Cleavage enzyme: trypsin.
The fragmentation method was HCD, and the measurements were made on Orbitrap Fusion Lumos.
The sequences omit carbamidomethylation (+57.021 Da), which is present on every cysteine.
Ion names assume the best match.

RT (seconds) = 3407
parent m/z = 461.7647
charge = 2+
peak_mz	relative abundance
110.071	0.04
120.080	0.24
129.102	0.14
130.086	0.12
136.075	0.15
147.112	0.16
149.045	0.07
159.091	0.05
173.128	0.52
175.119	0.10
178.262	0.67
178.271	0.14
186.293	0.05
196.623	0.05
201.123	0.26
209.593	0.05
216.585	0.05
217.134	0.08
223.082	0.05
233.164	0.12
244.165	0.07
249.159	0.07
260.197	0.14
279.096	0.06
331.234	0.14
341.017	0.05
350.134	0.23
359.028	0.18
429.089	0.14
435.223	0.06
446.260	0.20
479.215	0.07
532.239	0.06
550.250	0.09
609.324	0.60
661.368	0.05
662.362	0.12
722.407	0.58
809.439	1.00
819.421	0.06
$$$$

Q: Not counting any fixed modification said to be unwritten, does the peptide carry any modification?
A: No reportable modification.

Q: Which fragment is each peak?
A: 147.112 -> y1, 260.197 -> y2, 331.234 -> y3, 446.260 -> y4, 609.324 -> y5, 722.407 -> y6, 809.439 -> y7, 201.123 -> b2, 129.102 -> y1-18, 130.086 -> y1-17, 173.128 -> a2, 279.096 -> int YD, 350.134 -> int YDA, 479.215 -> int SIYD, 136.075 -> imm. Y

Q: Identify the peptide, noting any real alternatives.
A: LSIYDALK (prob. 99%)

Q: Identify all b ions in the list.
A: b2.

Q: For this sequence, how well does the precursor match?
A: Compared with the calculated m/z (461.7658), the error amounts to -2.5 ppm.

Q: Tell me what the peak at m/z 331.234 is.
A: m/z 331.234 is y3: the last 3 residues (ALK), charge 1+.

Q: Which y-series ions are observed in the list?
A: y1, y2, y3, y4, y5, y6 and y7.